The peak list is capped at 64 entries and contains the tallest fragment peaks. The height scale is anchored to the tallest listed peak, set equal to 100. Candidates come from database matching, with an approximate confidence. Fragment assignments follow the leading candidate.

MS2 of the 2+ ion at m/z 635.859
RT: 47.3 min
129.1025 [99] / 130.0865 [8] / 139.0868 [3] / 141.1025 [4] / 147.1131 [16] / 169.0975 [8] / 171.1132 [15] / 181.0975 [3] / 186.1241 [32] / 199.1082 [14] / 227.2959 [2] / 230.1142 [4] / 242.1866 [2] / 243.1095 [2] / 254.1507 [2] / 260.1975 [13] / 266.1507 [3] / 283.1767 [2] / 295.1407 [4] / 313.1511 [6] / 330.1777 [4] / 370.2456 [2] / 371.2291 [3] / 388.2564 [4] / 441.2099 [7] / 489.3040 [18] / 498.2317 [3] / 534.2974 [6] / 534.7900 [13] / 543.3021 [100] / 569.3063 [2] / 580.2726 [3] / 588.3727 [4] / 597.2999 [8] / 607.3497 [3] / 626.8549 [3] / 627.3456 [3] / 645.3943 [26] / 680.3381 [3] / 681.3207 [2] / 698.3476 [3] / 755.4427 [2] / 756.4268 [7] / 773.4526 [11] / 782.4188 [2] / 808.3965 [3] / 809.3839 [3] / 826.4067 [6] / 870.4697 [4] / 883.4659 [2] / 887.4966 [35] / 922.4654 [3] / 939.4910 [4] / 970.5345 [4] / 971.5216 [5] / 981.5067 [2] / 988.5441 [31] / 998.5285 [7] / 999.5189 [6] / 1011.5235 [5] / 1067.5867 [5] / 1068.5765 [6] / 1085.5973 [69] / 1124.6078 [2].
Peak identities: y1-H2O (129.1025), y1-NH3 (130.0865), y1 (147.1131), b2-NH3 (169.0975), int(PT-CO) (171.1132), int(PT-H2O) (181.0975), b2 (186.1241), int(PT) (199.1082), int(TQ) (230.1142), y2-H2O (242.1866), int(NQ) (243.1095), y2 (260.1975), b3-NH3 (266.1507), b3 (283.1767), int(PTN-H2O) (295.1407), int(PTN) (313.1511), y3-H2O (370.2456), y3-NH3 (371.2291), y3 (388.2564), int(PTNQ) (441.2099), y4 (489.3040), int(PTNQG) (498.2317), y10-H2O++ (534.2974), y10-NH3++ (534.7900), y10++ (543.3021), y5 (588.3727), int(PTNQGV) (597.2999), y11++ (607.3497), precursor-H2O++ (626.8549), precursor-NH3++ (627.3456), y6 (645.3943), y7-H2O (755.4427), y7-NH3 (756.4268), y7 (773.4526), b8 (782.4188), y8-NH3 (870.4697), b9 (883.4659), y8 (887.4966), y9-H2O (970.5345), y9-NH3 (971.5216), y9 (988.5441), b10 (1011.5235), y10-H2O (1067.5867), y10-NH3 (1068.5765), y10 (1085.5973), b11 (1124.6078)
Candidate sequences:
#1 GKPTNQGVTQLK (99%)
Elemental formula: C54H95N17O18
Explained intensity: 91%
Bond coverage: 11 of 11
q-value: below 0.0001
Precursor neutral mass: 1269.703 Da

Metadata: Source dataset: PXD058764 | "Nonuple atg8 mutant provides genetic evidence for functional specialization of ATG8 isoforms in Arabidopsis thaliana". Organism(s): Arabidopsis thaliana. The sample: strain: Col-0; material: seedlings, 7-day-old; extract: streptavidin pull-down of biotinylated proteins, on-bead trypsin digest. Digestion was done with trypsin. Which instrument and fragmentation? Orbitrap Exploris 480 and HCD.